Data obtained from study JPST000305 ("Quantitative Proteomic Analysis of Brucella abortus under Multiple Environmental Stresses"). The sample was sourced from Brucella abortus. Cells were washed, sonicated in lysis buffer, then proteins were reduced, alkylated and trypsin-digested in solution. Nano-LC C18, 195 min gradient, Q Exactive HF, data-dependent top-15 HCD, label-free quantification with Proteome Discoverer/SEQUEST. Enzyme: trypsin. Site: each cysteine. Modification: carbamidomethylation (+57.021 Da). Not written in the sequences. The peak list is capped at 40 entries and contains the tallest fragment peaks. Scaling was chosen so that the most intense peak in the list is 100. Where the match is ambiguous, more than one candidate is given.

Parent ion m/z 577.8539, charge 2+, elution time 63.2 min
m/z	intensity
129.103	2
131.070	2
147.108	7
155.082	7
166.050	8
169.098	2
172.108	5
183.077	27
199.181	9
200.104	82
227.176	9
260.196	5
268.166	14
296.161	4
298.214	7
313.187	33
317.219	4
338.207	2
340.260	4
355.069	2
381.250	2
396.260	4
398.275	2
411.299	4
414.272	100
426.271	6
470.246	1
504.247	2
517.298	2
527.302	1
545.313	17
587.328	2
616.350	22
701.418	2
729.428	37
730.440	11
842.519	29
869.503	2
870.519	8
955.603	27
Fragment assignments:
- 260.196: y2
- 317.219: y3
- 414.272: y4
- 545.313: y5
- 616.350: y6
- 729.428: y7
- 842.519: y8
- 955.603: y9
- 200.104: b2
- 313.187: b3
- 426.271: b4
- 129.103: y1-H2O
- 396.260: y4-H2O
- 183.077: b2-NH3
- 296.161: b3-NH3
- 172.108: a2
- 398.275: a4
- 155.082: internal PG
- 199.181: internal LL-CO
- 227.176: internal LL
- 268.166: internal PGL
- 298.214: internal LLA
- 340.260: internal LLL
- 411.299: internal LLLA
Rank 1: AQLLLAMPGLK (99%)
PTMs: none; Elemental formula: C53H95N13O13S; Calculated monoisotopic mass: 1153.6893 Da; Precursor mass error: +3.4 ppm; Matched intensity: 89%; Cleavages seen: 8 of 10; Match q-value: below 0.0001; Protein: Glutamate--tRNA ligase 2 (gltX2, Q57CZ2); Location: 349-359; Taxon: Brucella abortus; Measured neutral mass: 1153.693 Da; Stretches of unproven order: A1-Q2, L10-K11